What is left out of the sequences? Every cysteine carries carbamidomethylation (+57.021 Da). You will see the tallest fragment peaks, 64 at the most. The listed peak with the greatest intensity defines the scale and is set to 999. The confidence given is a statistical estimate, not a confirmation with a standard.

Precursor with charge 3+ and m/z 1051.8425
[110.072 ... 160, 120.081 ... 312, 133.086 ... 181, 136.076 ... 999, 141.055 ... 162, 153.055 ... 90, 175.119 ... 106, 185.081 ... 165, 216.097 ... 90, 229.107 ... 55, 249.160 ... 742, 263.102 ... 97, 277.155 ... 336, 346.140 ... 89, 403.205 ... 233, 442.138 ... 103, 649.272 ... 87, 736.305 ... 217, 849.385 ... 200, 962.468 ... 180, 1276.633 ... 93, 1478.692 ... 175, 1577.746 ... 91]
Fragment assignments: y1+ +R 175.12; y3+ +NN 403.21; y5+ +MD 649.27; y6+ +S 736.31; y7+ +L 849.39; y8+ +I 962.47; y11+ +TNV 1276.63; y13+ +SD 1478.69; y14+ +V 1577.75; b2+ +YL 277.16; a2+ 249.16; int(SQ) 216.10; int(FD) 263.10; imm(H) 110.07; imm(F) 120.08; imm(Y) 136.08
Peptide call: YLFDTELSQIQTHVSDTNVILSMDNNR [fairly confident]
PTMs: none
Elemental formula: C135H213N37O48S
Calculated mass: 3152.5084 Da
Share of listed intensity explained: 83%
Cleavages seen: 10 of 26
Source protein: Keratin, type II cytoskeletal 1b (Krt77, Q6IG01)
Protein positions: 304-330
Neutral mass: 3152.506 Da
Order not shown by the fragments: Y1-L2, F3-H13, S15-D16, T17-V19, M23-D24

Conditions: Species sampled: Rattus norvegicus. The study defines the protein composition of scent marks deposited by female rats and compares it with voided urine and clitoral gland extracts to identify the tissue origin of scent proteins. Samples come from Brown Norway and Wistar Han laboratory females and from wild-caught females, and were analysed by label-free quantitative proteomics. Experimental condition: method: nanoLC-MS/MS, data-dependent acquisition, label-free. Proteolytic enzyme: trypsin.